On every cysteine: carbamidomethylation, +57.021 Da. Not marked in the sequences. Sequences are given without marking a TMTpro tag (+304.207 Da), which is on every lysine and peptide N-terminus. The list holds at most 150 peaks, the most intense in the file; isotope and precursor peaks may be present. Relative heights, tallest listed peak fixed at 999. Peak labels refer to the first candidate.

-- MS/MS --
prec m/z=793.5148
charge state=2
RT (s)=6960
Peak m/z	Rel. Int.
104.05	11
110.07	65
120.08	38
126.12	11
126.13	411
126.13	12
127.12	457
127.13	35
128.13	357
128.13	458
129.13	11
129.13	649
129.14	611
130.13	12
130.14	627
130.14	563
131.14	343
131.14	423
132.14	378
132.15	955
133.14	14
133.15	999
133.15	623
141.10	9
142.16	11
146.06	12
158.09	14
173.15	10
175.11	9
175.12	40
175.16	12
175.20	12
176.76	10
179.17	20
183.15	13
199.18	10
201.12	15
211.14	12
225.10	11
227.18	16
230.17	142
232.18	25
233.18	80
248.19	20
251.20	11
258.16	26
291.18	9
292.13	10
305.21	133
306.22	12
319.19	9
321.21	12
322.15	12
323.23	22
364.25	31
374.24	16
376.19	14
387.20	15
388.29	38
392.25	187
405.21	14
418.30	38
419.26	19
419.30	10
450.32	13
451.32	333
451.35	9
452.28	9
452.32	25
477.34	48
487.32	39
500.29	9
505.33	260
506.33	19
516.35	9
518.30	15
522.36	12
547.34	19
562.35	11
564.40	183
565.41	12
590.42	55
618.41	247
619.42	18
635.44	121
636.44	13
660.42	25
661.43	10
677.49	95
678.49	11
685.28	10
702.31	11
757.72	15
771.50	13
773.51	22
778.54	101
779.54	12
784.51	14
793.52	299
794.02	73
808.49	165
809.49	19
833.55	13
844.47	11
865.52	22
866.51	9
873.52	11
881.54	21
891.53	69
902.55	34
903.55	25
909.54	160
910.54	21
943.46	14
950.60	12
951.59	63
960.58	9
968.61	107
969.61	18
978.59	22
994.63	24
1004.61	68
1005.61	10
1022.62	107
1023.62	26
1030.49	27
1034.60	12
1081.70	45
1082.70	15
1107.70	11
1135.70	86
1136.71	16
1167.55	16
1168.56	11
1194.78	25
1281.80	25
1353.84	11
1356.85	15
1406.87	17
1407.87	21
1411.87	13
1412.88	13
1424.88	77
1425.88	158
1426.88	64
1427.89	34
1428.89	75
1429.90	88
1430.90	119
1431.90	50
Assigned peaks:
133.15,reporter ion
132.15,reporter ion
129.13,reporter ion
130.14,reporter ion
133.15,reporter ion
129.14,reporter ion
130.14,reporter ion
128.13,reporter ion
127.12,reporter ion
131.14,reporter ion
126.13,reporter ion
132.14,reporter ion
128.13,reporter ion
131.14,reporter ion
451.32,y1
505.33,b2
618.41,b3
564.40,y2
909.54,b5
305.21,whole tag
968.61,y5
1022.62,b6
677.49,y3
1135.70,b7
891.53,b5-18
1004.61,b6-18
951.59,y5-17
590.42,a3
477.34,a2
1081.70,y6
487.32,b2-18
418.30,b1
127.13,reporter ion
1023.62,b6 iso1
452.32,y1 iso1
994.63,a6
910.54,b5 iso1
881.54,a5
506.33,b2 iso1
619.42,b3 iso1
969.61,y5 iso1
227.18,internal-II
1136.71,b7 iso1
1082.70,y6 iso1
201.12,internal-SI
518.30,internal-IYQI
405.21,internal-IYQ
784.51,parent-18^2
133.14,reporter ion
565.41,y2 iso1
126.13,reporter ion
130.13,reporter ion
306.22,whole tag iso1
126.12,reporter ion
1107.70,a7
129.13,reporter ion
678.49,y3 iso1
1005.61,b6-18 iso1
419.30,b1 iso1
292.13,internal-YQ
199.18,internal-II-28
Candidates:
1. ISIYQIIK, probability 95%
Modifications: only the fixed ones; Monoisotopic mass: 1585.0100 Da; Precursor error: +3.2 ppm; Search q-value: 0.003

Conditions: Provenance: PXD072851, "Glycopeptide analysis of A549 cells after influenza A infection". Sample details: organism: Homo sapiens; influenza A virus; strain: A549; material: cells; fraction: F14. Protein cleavage by trypsin. Precursors were fragmented using HCD.